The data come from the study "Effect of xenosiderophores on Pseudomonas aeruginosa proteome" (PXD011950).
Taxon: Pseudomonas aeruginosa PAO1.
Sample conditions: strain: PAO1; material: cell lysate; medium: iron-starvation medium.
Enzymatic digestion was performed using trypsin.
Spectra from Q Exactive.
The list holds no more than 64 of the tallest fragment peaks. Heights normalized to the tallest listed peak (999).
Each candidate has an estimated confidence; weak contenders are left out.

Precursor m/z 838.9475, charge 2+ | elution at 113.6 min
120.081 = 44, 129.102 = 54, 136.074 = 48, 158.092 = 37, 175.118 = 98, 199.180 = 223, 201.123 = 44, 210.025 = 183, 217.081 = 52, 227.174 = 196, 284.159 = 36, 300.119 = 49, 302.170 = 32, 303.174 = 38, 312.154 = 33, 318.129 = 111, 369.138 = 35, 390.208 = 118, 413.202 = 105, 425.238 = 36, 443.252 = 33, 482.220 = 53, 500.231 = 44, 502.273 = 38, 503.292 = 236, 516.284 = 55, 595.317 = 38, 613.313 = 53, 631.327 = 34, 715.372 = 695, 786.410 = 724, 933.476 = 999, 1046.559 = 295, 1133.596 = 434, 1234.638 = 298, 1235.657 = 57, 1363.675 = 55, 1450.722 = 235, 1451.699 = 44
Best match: LLSETSLFAPDLSQR
P(correct): 0.99
Formula: C74H121N19O25 | Precursor error: +1.4 ppm | Share of listed intensity explained: 89% | Bonds covered: 12 of 14 | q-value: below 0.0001 | Protein: Chemotaxis protein CheA (chpA, Q9I696) | Location: 132-146 | Species: Pseudomonas aeruginosa | Neutral mass: 1675.880 Da | Residues whose order the peaks leave open: P10-D11
Fragment matches:
120.081: F immonium
158.092: y1-NH3
175.118: y1
199.180: a2
201.123: internal LS
217.081: internal SE
227.174: b2
284.159: internal TSL-H2O
300.119: internal SET-H2O
302.170: internal TSL
303.174: y2
318.129: internal SET
390.208: y3
413.202: internal PDLS
425.238: b4-H2O
443.252: b4
503.292: y4
613.313: b6-H2O
631.327: b6
715.372: y6
786.410: y7
933.476: y8
1046.559: y9
1133.596: y10
1234.638: y11
1363.675: y12
1450.722: y13